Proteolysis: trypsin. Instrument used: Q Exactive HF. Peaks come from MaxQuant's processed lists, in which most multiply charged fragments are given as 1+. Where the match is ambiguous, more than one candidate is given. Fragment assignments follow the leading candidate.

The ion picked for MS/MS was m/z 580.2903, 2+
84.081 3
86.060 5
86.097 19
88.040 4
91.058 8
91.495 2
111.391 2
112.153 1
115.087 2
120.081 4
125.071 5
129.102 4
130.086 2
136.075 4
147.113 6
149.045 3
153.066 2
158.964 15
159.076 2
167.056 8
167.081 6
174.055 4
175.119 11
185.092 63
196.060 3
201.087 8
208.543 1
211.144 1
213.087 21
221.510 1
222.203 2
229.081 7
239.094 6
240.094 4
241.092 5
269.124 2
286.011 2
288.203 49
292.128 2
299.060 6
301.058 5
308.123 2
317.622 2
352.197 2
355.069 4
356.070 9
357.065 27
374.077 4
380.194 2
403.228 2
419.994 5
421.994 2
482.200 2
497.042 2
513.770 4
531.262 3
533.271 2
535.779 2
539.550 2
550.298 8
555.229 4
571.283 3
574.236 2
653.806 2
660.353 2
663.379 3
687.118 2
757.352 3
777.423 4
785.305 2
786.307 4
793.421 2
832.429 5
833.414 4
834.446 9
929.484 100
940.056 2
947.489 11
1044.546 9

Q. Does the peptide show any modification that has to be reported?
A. Yes, it has oxidation on P3.

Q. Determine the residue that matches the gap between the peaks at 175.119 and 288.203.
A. The difference is 113.084, which corresponds to leucine or isoleucine (L/I), residue mass 113.084.

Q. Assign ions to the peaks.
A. 86.097 L/I immonium | 88.040 a1 | 120.081 F immonium | 175.119 y1 | 185.092 a2 | 213.087 b2 | 288.203 y2 | 308.123 b3-H2O | 403.228 y3 | 513.770 y9-H2O^2 | 533.271 y4-NH3 | 550.298 y4 | 571.283 precursor-H2O^2 | 663.379 y5 | 757.352 b7 | 777.423 y6 | 834.446 y7 | 929.484 y8-H2O | 947.489 y8 | 1044.546 y9

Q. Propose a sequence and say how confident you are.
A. DPP[Oxidation]GNIFDIR - 90%